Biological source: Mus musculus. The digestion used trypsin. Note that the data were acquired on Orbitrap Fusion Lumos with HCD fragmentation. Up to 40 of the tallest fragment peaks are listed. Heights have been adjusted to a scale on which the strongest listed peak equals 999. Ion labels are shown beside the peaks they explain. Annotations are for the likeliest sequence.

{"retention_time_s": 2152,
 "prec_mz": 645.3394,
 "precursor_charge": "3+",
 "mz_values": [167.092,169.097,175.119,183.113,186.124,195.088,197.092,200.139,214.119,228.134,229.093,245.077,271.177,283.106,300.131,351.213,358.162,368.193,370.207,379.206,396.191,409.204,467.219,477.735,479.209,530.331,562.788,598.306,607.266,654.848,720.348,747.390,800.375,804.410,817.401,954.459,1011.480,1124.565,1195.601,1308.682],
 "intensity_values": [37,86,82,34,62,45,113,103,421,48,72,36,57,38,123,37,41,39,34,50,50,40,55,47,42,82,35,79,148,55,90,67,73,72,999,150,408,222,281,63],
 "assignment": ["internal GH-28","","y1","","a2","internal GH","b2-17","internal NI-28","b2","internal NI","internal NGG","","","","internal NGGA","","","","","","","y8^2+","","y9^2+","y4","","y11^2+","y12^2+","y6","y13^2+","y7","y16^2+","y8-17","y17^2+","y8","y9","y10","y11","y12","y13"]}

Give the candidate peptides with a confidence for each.
VNINGGAIALGHPLGASGC[+57.0215]R
Chance of being right: 0.99

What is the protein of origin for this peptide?
Acetyl-Coenzyme A acetyltransferase 3 (Acat3, Q80X81), residues 342 to 361.